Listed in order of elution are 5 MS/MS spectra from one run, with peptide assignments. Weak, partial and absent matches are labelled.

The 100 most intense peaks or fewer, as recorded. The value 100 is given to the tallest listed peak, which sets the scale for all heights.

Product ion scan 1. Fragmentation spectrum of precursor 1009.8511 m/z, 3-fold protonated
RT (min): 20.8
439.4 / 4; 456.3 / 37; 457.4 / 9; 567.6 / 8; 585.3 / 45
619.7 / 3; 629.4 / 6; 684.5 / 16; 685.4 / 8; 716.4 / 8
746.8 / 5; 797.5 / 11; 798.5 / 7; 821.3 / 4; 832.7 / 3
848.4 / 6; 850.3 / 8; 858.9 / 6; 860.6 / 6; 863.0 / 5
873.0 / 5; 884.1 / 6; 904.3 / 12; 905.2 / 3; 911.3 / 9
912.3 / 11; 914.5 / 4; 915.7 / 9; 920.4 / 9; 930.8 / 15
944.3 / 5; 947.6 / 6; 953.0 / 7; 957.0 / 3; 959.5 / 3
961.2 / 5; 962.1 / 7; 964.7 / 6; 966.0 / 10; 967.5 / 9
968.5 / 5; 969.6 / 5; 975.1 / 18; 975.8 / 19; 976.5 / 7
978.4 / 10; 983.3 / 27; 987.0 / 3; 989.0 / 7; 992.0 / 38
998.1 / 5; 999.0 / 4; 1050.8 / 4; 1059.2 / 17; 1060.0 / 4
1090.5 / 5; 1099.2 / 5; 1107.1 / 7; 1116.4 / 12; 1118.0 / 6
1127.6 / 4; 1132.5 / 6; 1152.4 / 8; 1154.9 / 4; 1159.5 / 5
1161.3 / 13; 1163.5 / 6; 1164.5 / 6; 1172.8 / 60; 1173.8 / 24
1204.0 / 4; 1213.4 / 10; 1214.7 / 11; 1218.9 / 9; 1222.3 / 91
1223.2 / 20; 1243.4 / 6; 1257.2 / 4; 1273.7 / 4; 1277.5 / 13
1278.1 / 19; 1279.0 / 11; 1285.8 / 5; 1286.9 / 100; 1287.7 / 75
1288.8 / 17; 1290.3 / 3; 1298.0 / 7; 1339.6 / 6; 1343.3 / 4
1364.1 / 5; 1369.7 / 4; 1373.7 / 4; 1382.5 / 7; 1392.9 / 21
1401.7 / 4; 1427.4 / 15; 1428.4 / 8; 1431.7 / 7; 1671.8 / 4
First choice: IMMPPKLEGTVDWVFDGEANIVEPIAR (0.90)
Elemental formula: C137H215N33O40S2
Matched intensity: 39%
Precursor neutral mass: 3026.531 Da
Labelled peaks:
456.3	y4
585.3	y5
684.5	y6
797.5	y7
911.3	y8
966.0	y17^2+
873.0	b15^2+
930.8	b16^2+
1059.2	b19^2+
1116.4	b20^2+
1172.8	b21^2+
1222.3	b22^2+
1286.9	b23^2+
1427.4	b26^2+
457.4	y4 isotope
685.4	y6 isotope

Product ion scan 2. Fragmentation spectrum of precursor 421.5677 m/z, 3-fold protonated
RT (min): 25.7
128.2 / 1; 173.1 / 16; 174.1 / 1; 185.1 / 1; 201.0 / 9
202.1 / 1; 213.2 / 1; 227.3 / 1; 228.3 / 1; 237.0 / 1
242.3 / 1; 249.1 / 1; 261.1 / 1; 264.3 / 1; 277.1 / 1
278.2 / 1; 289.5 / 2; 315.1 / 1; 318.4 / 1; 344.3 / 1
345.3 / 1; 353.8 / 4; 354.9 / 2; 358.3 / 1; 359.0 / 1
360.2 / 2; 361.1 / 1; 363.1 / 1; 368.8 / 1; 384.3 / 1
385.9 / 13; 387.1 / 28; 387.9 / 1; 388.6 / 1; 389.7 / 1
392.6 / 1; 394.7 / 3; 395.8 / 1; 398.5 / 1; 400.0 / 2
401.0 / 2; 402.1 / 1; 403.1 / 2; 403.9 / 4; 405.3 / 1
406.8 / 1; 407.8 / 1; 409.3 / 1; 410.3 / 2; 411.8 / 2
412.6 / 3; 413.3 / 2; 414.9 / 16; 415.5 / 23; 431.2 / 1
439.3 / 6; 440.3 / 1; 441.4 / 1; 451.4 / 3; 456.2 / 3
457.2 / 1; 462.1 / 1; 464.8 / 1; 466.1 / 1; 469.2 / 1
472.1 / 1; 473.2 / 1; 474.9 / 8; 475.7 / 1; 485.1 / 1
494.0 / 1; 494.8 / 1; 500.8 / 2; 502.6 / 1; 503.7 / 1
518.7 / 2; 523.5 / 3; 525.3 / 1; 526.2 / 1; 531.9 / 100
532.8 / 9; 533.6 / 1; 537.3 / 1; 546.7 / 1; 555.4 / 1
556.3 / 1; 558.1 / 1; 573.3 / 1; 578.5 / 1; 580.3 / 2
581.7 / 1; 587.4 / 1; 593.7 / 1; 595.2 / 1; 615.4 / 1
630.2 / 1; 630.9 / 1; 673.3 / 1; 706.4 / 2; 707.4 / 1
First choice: SINAAIDAGFKR (0.90)
Elemental formula: C55H91N17O17
Matched intensity: 50%
Protein's organism: Eubacterium limosum
Precursor neutral mass: 1261.681 Da
Labelled peaks:
403.9	y7^2+
474.9	y9^2+
531.9	y10^2+
201.0	b2
394.7	y7-18^2+
173.1	a2
415.5	parent-18^3+

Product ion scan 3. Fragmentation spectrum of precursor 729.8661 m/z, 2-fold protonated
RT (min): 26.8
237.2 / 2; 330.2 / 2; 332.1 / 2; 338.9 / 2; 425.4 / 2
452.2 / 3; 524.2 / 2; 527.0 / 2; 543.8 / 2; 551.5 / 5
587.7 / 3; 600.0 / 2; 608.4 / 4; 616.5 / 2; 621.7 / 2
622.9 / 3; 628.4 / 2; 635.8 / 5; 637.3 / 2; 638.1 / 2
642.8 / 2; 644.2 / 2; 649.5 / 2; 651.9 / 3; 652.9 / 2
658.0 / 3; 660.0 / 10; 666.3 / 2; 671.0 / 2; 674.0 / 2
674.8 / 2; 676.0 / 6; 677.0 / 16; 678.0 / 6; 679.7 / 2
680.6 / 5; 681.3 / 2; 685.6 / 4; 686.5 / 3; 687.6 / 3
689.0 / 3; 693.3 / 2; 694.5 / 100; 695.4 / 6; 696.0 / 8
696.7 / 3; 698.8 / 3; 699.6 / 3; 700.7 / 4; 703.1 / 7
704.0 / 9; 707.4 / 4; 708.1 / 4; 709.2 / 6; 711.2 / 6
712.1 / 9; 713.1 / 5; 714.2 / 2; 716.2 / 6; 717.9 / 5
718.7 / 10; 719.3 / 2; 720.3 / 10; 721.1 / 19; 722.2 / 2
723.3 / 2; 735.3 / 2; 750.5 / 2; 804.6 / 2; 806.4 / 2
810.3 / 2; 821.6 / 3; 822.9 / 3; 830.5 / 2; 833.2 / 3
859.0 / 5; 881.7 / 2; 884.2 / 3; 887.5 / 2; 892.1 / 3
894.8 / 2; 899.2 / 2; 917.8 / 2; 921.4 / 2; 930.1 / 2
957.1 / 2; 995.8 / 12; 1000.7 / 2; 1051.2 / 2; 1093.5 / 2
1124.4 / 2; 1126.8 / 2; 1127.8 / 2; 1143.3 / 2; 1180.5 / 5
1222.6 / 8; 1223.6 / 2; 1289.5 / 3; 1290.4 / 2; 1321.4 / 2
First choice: HVENSAAIIDFDK (0.90)
Elemental formula: C64H99N17O22
Matched intensity: 10%
Precursor neutral mass: 1457.718 Da
Labelled peaks:
637.3	y5
1093.5	y10
1222.6	y11
709.2	b7
1180.5	b11-17
452.2	a4
721.1	parent-18^2+
1223.6	y11 isotope

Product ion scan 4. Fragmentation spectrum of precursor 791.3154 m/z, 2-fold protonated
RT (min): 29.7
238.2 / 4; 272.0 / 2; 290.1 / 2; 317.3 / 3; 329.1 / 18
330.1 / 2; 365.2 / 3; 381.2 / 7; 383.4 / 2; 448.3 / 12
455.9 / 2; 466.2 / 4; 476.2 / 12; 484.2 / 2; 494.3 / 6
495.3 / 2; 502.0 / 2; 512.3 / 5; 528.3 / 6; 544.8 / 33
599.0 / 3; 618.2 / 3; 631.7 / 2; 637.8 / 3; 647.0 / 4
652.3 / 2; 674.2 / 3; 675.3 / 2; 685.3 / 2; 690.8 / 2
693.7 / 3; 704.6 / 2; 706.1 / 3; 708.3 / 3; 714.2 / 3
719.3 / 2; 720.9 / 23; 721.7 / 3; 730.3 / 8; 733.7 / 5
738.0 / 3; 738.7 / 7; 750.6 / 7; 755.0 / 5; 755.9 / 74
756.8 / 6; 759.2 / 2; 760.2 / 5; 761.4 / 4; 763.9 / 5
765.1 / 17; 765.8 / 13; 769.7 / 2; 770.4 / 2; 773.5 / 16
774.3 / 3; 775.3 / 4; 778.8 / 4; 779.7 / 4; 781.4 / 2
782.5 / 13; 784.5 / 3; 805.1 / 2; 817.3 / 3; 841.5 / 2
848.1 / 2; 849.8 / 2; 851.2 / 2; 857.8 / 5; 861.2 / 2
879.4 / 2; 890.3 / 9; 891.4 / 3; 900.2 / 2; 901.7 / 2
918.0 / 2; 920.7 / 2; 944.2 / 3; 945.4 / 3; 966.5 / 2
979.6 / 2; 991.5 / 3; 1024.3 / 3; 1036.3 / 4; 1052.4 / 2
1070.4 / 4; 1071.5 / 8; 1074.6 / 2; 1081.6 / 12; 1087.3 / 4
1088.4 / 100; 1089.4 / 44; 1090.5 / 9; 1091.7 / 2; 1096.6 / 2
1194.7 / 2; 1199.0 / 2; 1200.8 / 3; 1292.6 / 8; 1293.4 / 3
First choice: EC[Carbamidomethyl]GFPTC[Carbamidomethyl]M[Oxidation]AFSMK (0.55); alternatively EC[Carbamidomethyl]GFPTC[Carbamidomethyl]MAFSM[Oxidation]K (0.40)
Precursor neutral mass: 1580.616 Da
Labelled peaks, assuming the first:
365.2	y3
512.3	y4
730.3	y6
890.3	y7
1088.4	y9
544.8	y9^2+
618.2	y10^2+
1292.6	y11
1071.5	y9-17
272.0	b2-18
329.1	b3-18
476.2	b4-18
674.2	b6-18
1052.4	b9-18
466.2	a4
782.5	parent-18^2+
891.4	y7 isotope
1089.4	y9 isotope
1293.4	y11 isotope

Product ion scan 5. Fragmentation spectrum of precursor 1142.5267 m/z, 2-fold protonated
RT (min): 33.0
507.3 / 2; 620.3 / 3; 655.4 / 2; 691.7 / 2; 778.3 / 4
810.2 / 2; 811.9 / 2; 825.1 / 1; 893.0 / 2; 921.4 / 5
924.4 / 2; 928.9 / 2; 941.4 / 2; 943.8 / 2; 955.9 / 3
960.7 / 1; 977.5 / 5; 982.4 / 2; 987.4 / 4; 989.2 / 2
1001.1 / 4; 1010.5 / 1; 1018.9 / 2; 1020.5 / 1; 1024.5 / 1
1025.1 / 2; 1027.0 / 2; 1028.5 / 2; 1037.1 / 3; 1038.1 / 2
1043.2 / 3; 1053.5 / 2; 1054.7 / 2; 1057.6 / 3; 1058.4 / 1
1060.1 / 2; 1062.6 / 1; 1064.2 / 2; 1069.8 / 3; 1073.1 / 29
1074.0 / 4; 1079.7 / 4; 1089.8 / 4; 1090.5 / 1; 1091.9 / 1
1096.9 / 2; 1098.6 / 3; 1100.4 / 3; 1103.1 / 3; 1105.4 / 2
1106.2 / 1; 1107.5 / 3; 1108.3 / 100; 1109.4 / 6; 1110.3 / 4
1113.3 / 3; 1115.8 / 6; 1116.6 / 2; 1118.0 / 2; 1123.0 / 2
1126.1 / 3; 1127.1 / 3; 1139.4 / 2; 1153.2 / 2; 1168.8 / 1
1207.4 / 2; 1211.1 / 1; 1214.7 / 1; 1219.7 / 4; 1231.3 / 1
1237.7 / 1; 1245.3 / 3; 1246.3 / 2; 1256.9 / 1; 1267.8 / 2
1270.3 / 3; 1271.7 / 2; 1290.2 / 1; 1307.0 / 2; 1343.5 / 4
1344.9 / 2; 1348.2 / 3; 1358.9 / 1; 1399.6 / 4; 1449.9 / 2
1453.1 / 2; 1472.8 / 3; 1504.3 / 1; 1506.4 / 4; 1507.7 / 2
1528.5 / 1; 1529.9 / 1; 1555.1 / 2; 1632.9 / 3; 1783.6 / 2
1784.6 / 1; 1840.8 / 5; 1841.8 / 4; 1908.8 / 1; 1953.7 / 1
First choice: VAC[Carbamidomethyl]IGPTGEQGC[Carbamidomethyl]LYSAIMNDK (0.90)
Elemental formula: C95H154N26O33S3
Matched intensity: 11%
Precursor neutral mass: 2283.039 Da
Labelled peaks:
507.3	y4
620.3	y5
778.3	y7
1399.6	y12
1840.8	y17
977.5	y18^2+
1057.6	y19^2+
1343.5	b13
1506.4	b14
924.4	y8-17
1841.8	y17 isotope

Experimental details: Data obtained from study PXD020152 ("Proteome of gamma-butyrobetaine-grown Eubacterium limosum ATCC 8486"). The sample was prepared from Eubacterium limosum. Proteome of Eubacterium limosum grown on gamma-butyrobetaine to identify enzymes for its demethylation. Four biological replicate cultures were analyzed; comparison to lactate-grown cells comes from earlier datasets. Conditions of this sample: strain: ATCC 8486; genome: CP019962.1; material: cells; treatment: gamma-butyrobetaine as growth substrate; dose: 50 mM; medium: defined anaerobic low salt medium. Cleavage enzyme: trypsin. Instrument for these spectra: Orbitrap Fusion. Expect fragment mass errors of up to 0.5 m/z.